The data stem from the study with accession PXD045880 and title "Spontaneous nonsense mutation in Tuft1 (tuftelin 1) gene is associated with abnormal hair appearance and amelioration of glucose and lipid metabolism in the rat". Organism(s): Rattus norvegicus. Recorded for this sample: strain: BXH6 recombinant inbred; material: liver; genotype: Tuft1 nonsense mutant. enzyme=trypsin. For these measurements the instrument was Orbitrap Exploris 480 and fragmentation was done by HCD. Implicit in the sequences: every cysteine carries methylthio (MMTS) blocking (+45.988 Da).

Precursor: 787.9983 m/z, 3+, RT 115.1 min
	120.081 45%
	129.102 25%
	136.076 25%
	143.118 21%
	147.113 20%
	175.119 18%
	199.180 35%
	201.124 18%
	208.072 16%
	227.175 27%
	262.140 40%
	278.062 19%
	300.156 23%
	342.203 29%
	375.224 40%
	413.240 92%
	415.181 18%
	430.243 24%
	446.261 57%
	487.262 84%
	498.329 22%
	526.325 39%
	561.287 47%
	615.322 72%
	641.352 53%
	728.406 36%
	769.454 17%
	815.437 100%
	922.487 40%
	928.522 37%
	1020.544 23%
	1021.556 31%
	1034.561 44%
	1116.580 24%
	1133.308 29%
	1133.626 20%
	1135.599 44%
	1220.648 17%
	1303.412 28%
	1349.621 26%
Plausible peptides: {"CQLM(ox)DCSEDLGMLSIQGPASR": "99%"}
Modified residues: oxidation on M4; Chemical formula: C92H156N26O34S6; Calculated monoisotopic mass: 2360.9602 Da; Error: +5.5 ppm; Share of listed intensity explained: 34%; Bond coverage: 11 of 20; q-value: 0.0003; Precursor neutral mass: 2360.973 Da; Order not shown by the fragments: C1-Q2, L3-D9, P18-S20
Annotation:
175.119	y1
278.062	b2
415.181	internal EDLG
430.243	y4
487.262	y5
615.322	y6
728.406	y7
815.437	y8
928.522	y9
1116.580	y11
1133.308	b9
1303.412	b11